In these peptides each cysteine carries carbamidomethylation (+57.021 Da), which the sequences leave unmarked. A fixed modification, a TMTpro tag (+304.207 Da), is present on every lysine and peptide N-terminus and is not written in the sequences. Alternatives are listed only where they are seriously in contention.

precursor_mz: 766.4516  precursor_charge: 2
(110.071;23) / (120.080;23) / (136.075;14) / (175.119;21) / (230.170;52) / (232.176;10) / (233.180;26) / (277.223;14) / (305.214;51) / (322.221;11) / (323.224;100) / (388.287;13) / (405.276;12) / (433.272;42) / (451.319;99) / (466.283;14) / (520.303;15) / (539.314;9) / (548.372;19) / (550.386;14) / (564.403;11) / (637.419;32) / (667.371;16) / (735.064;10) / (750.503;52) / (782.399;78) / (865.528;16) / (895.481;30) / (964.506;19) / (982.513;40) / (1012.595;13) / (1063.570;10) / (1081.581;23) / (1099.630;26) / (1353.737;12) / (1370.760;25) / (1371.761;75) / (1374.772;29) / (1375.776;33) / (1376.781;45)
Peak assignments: y1 +K (451.319), y2 +V (550.386), y3 +S (637.419), y4 +L (750.503), y5 +D (865.528), y6 +F (1012.595), y7 +S (1099.630), b1 +Q (433.272), b2 +S (520.303), b3 +F (667.371), b4 +D (782.399), b5 +L (895.481), b6 +S (982.513), b7 +V (1081.581), b6-H2O (964.506), b7-H2O (1063.570), a1 (405.276), Imm-F (120.080), intact tag (305.214)
Suggested sequence: QSFDLSVK [secure, 99%]
Formula: C57[13C]14H116N12[15N]4O20
Precursor error: -1.1 ppm
Organism: Homo sapiens
Precursor neutral mass: 1530.889 Da
Order not shown by the fragments: none

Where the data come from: Origin (species): Homo sapiens. The peptides result from digestion with trypsin. The peptide ions were fragmented by HCD; the mass spectrometer was Orbitrap Exploris 480.